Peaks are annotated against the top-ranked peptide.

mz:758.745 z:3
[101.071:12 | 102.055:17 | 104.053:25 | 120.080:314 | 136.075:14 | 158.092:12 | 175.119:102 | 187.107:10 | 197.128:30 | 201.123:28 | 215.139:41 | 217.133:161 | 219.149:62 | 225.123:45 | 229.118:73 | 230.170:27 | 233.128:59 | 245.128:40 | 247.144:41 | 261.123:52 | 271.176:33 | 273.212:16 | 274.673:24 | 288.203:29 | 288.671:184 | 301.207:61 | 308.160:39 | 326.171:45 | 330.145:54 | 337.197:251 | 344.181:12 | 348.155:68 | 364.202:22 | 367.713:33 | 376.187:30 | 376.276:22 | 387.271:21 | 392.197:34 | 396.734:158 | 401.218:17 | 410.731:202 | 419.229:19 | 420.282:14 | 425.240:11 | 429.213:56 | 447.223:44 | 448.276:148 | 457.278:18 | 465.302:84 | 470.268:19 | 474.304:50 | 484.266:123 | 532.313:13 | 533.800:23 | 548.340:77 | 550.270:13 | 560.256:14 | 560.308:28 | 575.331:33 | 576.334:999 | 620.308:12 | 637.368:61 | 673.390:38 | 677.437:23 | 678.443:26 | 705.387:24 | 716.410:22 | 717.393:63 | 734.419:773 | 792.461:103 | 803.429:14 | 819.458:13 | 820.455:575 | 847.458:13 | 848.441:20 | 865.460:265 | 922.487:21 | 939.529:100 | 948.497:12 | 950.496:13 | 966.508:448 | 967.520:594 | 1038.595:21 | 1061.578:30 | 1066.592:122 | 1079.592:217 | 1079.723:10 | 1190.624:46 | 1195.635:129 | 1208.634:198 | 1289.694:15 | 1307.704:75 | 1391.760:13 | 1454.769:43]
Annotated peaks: 175.119 (y1), 288.203 (y2), 387.271 (y3), 474.304 (y4), 637.368 (y5), 734.419 (y6), 367.713 (y6^2), 865.460 (y7), 966.508 (y8), 1079.592 (y9), 1208.634 (y10), 1307.704 (y11), 1454.769 (y12), 301.207 (b1), 448.276 (b2), 576.334 (b3), 673.390 (b4), 820.455 (b5), 967.520 (b6), 1066.592 (b7), 1195.635 (b8), 158.092 (y1-NH3), 271.176 (y2-NH3), 457.278 (y4-NH3), 716.410 (y6-H2O), 717.393 (y6-NH3), 848.441 (y7-NH3), 948.497 (y8-H2O), 1061.578 (y9-H2O), 1190.624 (y10-H2O), 1289.694 (y11-H2O), 803.429 (b5-NH3), 950.496 (b6-NH3), 1391.760 (b10-H2O), 273.212 (a1), 420.282 (a2), 548.340 (a3), 792.461 (a5), 939.529 (a6), 1038.595 (a7), 187.107 (int SV), 197.128 (int LT-H2O), 201.123 (int VE-CO), 215.139 (int LT), 217.133 (int PF-CO), 219.149 (int FV-CO), 229.118 (int VE), 233.128 (int PY-CO), 245.128 (int PF), 247.144 (int FV), 261.123 (int PY), 326.171 (int ELT-H2O), 330.145 (int PYS-H2O), 344.181 (int ELT), 348.155 (int PYS), 376.187 (int FVE), 392.197 (int PFF), 447.223 (int PYSV), 560.308 (int PYSVI), 620.308 (int PFFVE), 101.071 (imm. Q), 102.055 (imm. E), 104.053 (imm. M), 120.080 (imm. F), 136.075 (imm. Y), 230.170 (intact tag)
Putative peptide: [TMT6plex]-AFQPFFVELTMPYSVIR
Probability: 0.99
Other contenders: n/a
Chemical formula: C107[13C]4H165N22[15N]O26S
Calculated mass: 2273.2121 Da
Cleavages seen: 16 of 16
Measured neutral mass: 2273.213 Da

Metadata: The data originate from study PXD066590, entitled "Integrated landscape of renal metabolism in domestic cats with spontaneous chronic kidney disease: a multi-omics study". The sample under study is from Felis catus. Sample details: material: kidney medulla. The sample was digested using trypsin. MS instrument: Orbitrap Fusion Lumos.